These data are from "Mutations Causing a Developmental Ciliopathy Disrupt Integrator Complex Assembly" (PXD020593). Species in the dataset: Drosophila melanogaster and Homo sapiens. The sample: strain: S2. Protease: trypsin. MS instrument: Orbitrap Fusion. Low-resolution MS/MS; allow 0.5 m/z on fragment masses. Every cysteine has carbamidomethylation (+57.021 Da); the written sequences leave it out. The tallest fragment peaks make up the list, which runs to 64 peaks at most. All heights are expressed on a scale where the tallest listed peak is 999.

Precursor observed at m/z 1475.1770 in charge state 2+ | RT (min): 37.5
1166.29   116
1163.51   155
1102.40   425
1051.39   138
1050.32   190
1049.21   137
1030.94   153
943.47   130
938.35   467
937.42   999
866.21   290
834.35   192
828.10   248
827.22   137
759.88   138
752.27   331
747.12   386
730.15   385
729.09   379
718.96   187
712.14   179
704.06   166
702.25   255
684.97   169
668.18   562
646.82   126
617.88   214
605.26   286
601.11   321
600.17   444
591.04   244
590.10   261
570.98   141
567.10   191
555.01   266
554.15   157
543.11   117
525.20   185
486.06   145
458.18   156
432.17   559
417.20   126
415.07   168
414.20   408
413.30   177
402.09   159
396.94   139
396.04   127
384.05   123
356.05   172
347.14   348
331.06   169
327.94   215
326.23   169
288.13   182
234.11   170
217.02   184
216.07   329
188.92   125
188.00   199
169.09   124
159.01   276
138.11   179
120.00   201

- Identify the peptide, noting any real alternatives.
  SENTWEPVENLDCPDLIANFEESLK (confidence 0.99)

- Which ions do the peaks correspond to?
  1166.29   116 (n/a)
1163.51   155 (y10)
1102.40   425 (y19++)
1051.39   138 (y9 13C)
1050.32   190 (y9)
1049.21   137 (n/a)
1030.94   153 (n/a)
943.47   130 (b8)
938.35   467 (y8 13C)
937.42   999 (y8)
866.21   290 (y7)
834.35   192 (n/a)
828.10   248 (n/a)
827.22   137 (b7-NH3)
759.88   138 (n/a)
752.27   331 (y6)
747.12   386 (b6)
730.15   385 (b6-NH3)
729.09   379 (b6-H2O)
718.96   187 (n/a)
712.14   179 (n/a)
704.06   166 (n/a)
702.25   255 (n/a)
684.97   169 (n/a)
668.18   562 (n/a)
646.82   126 (n/a)
617.88   214 (n/a)
605.26   286 (y5)
601.11   321 (n/a)
600.17   444 (b5-H2O)
591.04   244 (n/a)
590.10   261 (a5)
570.98   141 (n/a)
567.10   191 (n/a)
555.01   266 (n/a)
554.15   157 (n/a)
543.11   117 (n/a)
525.20   185 (n/a)
486.06   145 (n/a)
458.18   156 (y4-H2O)
432.17   559 (b4)
417.20   126 (n/a)
415.07   168 (n/a)
414.20   408 (b4-H2O)
413.30   177 (n/a)
402.09   159 (n/a)
396.94   139 (n/a)
396.04   127 (n/a)
384.05   123 (n/a)
356.05   172 (n/a)
347.14   348 (y3)
331.06   169 (b3)
327.94   215 (n/a)
326.23   169 (n/a)
288.13   182 (n/a)
234.11   170 (n/a)
217.02   184 (n/a)
216.07   329 (n/a)
188.92   125 (n/a)
188.00   199 (n/a)
169.09   124 (n/a)
159.01   276 (imm(W))
138.11   179 (n/a)
120.00   201 (imm(F))